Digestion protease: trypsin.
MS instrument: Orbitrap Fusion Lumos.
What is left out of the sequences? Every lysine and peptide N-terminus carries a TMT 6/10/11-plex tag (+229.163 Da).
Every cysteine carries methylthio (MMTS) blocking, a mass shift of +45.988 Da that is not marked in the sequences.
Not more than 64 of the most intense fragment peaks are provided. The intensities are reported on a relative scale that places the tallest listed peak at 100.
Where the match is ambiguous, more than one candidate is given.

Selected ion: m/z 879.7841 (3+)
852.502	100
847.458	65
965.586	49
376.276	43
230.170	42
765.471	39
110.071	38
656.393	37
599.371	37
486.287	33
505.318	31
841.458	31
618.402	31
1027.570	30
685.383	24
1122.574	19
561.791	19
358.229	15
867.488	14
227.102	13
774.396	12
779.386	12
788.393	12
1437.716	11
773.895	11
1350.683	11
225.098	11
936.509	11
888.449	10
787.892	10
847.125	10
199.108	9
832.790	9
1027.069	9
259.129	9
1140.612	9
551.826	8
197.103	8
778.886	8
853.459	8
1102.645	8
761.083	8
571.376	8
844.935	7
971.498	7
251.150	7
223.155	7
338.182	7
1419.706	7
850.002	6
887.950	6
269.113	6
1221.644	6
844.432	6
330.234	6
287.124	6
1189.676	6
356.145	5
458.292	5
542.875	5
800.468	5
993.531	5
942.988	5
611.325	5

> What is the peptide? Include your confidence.
QQLGPNS(+79.97)GEVESHLSFLEK
Certainty: firm, 99%
Alternative assignments: n/a

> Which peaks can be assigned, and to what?
376.276 y(1) | 505.318 y(2) | 618.402 y(3) | 765.471 y(4) | 852.502 y(5) | 965.586 y(6) | 1102.645 y(7) | 551.826 y(7)++ | 1189.676 y(8) | 358.229 b(1) | 486.287 b(2) | 599.371 b(3) | 656.393 b(4) | 867.488 b(6) | 936.509 b(7)-H3PO4 | 993.531 b(8)-H3PO4 | 1122.574 b(9)-H3PO4 | 1221.644 b(10)-H3PO4 | 1350.683 b(11)-H3PO4 | 1437.716 b(12)-H3PO4 | 787.892 b(13)-H3PO4++ | 844.432 b(14)-H3PO4++ | 887.950 b(15)-H3PO4++ | 330.234 a(1) | 458.292 a(2) | 571.376 a(3) | 847.125 precursor-H3PO4+++ | 197.103 int. SH-CO | 223.155 int. HL-CO | 225.098 int. SH | 251.150 int. HL | 338.182 int. SHL | 110.071 immonium H | 230.170 cleaved tag | 788.393 b(13)-H3PO4++ iso1 | 844.935 b(14)-H3PO4++ iso1 | 888.449 b(15)-H3PO4++ iso1

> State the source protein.
Apolipoprotein A-IV (Apoa4, P06728), residues 327 to 345.

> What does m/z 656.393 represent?
At m/z 656.393 the ion is b(4), which denotes the first 4 residues (QQLG), charge 1+.

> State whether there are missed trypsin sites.
Zero missed sites.